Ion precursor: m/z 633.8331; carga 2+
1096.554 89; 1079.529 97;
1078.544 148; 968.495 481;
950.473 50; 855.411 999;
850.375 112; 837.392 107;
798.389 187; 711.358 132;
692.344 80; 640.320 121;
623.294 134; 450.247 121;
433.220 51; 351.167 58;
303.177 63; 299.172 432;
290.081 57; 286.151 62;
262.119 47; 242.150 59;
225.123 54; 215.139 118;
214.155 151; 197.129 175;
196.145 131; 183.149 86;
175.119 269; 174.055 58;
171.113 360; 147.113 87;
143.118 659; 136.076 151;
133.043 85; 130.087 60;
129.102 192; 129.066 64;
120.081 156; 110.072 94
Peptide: GIQIGSAW[+3.9949]FQR
ID confidence: 0.90
Modified residues: oxidation to kynurenine on W8
Molecular formula: C57H87N17O16
Monoisotopic mass: 1265.6517 Da
Mass error: -0.0 ppm
Cleavages seen: 9 of 10
Precursor neutral mass: 1265.652 Da
Order not fixed by the main ion series: G1-I2
Peak labels: y7+ (855.411), a2+ (143.118), y8+ (968.495), b3+ (299.172), b2+ (171.113), y1+ (175.119), y6+ (798.389), immonium F (120.081), IQ-CO internal (214.155), y9-H2O+ (1078.544), y4-NH3+ (623.294), y5+ (711.358), y4+ (640.320), y3+ (450.247), y7-H2O+ (837.392), y9-NH3+ (1079.529), y9+ (1096.554), y2+ (303.177), y2-NH3+ (286.151), IQ internal (242.150), y3-NH3+ (433.220), AW[+3.9949] internal (262.119)

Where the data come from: Species in the dataset: Spodoptera frugiperda and Trichoplusia ni. Proteogenomic resource study building genome assemblies and gene predictions for the insect cell lines Sf21 (Spodoptera frugiperda) and High Five (Trichoplusia ni). Deep proteomes of each cell line were acquired to validate predicted genes; there is no experimental treatment. Sample details: strain: Sf21; material: cells; extract: tryptic peptides, high pH reversed-phase prefractionated; method: MaxQuant Andromeda peak list, HCD FTMS. Proteolysis: trypsin. Charge deconvolution was applied to those fragments whose charge was readable.